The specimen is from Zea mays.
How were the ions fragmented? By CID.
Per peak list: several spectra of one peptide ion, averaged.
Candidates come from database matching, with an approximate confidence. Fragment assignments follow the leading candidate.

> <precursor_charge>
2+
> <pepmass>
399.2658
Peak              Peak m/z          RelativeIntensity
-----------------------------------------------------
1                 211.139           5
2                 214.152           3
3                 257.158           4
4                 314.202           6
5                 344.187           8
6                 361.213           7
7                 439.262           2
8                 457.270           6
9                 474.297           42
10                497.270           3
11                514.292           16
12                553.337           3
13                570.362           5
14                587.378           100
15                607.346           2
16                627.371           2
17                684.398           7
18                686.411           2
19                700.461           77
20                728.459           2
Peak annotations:
y3: 361.213
y4: 474.297
y5: 587.378
y6: 700.461
b2: 211.139
y2-NH3: 257.158
y3-NH3: 344.187
y4-NH3: 457.270
int LLS: 314.202
Call: PLLLSVR [secure, 99%]
Chemical formula: C37H68N10O9
Share of listed intensity explained: 84%
Cleavages seen: 4 of 6
Residues the ladder does not order: S5-R7